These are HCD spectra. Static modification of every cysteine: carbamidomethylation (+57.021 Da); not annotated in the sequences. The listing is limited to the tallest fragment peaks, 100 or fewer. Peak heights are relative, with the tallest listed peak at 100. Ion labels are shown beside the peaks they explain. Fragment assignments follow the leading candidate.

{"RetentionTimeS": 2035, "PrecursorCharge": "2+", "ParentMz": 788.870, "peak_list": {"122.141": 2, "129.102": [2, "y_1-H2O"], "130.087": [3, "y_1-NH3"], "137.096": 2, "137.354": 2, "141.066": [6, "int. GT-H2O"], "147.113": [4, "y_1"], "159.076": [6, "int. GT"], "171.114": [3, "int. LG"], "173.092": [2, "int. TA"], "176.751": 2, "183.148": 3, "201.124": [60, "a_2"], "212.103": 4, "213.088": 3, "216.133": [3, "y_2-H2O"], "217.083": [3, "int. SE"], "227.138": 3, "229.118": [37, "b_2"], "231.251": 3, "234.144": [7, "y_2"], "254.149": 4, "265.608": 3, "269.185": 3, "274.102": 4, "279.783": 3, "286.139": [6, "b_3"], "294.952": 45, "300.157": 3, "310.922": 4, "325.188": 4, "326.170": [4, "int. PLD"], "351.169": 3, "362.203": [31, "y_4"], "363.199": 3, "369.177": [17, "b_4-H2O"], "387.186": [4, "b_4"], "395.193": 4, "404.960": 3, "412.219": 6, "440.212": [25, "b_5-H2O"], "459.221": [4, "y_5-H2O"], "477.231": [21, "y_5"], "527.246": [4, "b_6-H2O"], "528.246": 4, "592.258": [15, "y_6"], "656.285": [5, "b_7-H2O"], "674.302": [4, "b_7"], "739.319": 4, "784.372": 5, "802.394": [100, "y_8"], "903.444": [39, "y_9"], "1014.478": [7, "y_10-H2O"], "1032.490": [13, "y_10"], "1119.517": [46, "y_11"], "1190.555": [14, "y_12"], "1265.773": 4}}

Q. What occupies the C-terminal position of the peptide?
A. Lysine (K).

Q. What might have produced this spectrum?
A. DLGTASETPLDDGASK (99%)

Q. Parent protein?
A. Golgi-associated PDZ and coiled-coil motif-containing protein (GOPC, Q9HD26), residues 434 to 449.